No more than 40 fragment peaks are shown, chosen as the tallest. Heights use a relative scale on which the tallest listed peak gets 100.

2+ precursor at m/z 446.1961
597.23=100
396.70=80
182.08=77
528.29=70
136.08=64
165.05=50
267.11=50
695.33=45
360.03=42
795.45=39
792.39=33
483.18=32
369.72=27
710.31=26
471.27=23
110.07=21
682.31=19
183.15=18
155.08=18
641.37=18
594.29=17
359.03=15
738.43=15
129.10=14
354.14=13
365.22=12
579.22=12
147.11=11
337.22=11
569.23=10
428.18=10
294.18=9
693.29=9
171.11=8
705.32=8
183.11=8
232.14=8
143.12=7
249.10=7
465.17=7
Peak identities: 182.08 -> y(1) +Y, 267.11 -> b(2) +HE, 354.14 -> b(3) +S, 483.18 -> b(4) +E, 597.23 -> b(5) +N, 710.31 -> b(6) +L, 249.10 -> b(2)-H2O, 465.17 -> b(4)-H2O, 579.22 -> b(5)-H2O, 693.29 -> b(6)-NH3, 569.23 -> a(5), 682.31 -> a(6), 110.07 -> Imm-H, 136.08 -> Imm-Y
Proposed sequence: HESENLY
Confidence: 0.98
Mods: none
Elemental formula: C38H54N10O15
Calculated monoisotopic mass: 890.3770 Da
Cleavages seen: 5 of 6
Protein match: Collagen alpha-2(VI) chain (COL6A2, P12110)
Protein positions: 767-773
Taxon: Homo sapiens
Termini: one end was not made by the enzyme

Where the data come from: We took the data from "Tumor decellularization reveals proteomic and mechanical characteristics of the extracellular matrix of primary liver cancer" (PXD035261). The biological material was derived from Homo sapiens. Enzyme: trypsin. Fragmentation by HCD; spectra measured on Orbitrap Fusion Lumos.